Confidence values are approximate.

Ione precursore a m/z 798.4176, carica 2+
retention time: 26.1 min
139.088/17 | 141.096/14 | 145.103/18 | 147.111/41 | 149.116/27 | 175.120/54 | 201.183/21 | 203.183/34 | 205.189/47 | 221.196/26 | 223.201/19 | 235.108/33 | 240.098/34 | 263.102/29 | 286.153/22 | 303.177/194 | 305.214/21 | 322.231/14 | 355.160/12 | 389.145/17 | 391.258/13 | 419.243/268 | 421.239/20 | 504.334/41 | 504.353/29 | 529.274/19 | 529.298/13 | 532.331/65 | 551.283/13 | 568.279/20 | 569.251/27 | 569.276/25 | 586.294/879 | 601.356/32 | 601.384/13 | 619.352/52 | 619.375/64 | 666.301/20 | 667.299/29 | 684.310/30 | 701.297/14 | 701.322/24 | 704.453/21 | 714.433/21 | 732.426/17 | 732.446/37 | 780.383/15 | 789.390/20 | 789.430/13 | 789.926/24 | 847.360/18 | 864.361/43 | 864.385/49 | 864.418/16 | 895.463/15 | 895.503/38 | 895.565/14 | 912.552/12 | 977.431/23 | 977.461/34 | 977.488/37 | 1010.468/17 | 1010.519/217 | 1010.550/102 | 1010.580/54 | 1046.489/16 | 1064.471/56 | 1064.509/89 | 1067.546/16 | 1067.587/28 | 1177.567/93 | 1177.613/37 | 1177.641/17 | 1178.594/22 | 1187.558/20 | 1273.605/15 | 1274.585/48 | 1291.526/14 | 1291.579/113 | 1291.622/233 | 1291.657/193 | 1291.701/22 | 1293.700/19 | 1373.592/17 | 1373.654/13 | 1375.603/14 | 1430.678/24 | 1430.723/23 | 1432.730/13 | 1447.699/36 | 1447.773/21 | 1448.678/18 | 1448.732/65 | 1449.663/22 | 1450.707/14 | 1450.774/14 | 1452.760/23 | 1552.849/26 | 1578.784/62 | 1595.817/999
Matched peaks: y(1) = 175.120, y(2)-17 = 286.153, y(2) = 303.177, tag ion = 305.214, int(PEQ) = 355.160, a(1) = 391.258, a(2) = 504.353, y(4) = 529.274, b(2) = 532.331, y(5)-18 = 568.279, y(5)-17 = 569.276, y(5) = 586.294, b(3)-18 = 601.356, b(3) = 619.375, y(6) = 701.322, b(4)-18 = 714.433, b(4) = 732.446, precursor-18(2+) = 789.430, precursor-18(2+) M+1 = 789.926, y(7)-17 = 847.360, y(7) = 864.385, b(5) = 895.503, y(8) = 977.461, b(6) = 1010.550, y(9)-18 = 1046.489, y(9) = 1064.509, b(7) = 1067.587, y(10) = 1177.567
Peptide matches: {"(+304.21)-NLSIYDGPEQR": 0.99}
Modified residues: an iTRAQ 8-plex tag on the N-terminus
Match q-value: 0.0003
Observed mass: 1594.821 Da
Residues whose order the peaks leave open: P8-E9

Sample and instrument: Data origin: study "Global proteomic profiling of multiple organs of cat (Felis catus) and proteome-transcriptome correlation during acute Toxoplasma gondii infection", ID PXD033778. The sample analysed here came from Felis catus. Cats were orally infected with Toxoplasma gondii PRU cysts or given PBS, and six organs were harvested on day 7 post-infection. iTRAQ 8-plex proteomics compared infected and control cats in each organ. Tissue lysed in urea/thiourea, trypsin digestion, 8-plex iTRAQ labelling, SCX into 20 fractions, nanoLC on C18, TripleTOF 5600 data-dependent acquisition. Recorded for this sample: time: 7 days post-infection. The proteins had been digested by trypsin. The spectra were recorded on TripleTOF 5600.